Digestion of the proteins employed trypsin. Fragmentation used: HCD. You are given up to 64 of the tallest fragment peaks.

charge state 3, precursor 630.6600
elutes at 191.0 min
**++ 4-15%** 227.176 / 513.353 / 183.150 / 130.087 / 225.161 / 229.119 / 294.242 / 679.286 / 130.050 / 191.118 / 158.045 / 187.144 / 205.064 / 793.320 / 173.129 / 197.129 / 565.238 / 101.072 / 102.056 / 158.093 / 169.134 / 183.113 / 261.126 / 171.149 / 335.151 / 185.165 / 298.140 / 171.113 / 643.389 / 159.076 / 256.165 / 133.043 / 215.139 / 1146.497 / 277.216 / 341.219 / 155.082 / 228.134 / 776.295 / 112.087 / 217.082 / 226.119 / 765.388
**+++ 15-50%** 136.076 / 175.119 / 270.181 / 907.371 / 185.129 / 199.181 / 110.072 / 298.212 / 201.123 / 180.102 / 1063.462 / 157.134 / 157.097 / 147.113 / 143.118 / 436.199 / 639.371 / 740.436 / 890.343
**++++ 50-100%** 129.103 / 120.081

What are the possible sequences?
1) GVLIALLM(+15.99)GVNNNETC(+57.02)R (prob. 0.99)

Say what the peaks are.
102.056 [immonium E]; 112.087 [immonium R-NH3]; 129.103 [a(2)]; 133.043 [immonium C(cam)]; 157.097 [b(2)]; 158.093 [y(1)-NH3]; 175.119 [y(1)]; 270.181 [b(3)]; 298.212 [int LIA]; 335.151 [y(2)]; 436.199 [y(3)]; 565.238 [y(4)]; 679.286 [y(5)]; 776.295 [y(6)-NH3]; 793.320 [y(6)]; 890.343 [y(7)-NH3]; 907.371 [y(7)]; 1063.462 [y(9)]; 1146.497 [y(10)-CH4SO]

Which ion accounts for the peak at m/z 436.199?
The peak at m/z 436.199 comes from y(3), that is, the last 3 residues (TCR), charge 1+.

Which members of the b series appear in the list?
b2 and b3.

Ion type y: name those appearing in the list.
y1, y2, y3, y4, y5, y6, y7 and y9.

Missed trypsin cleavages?
Zero.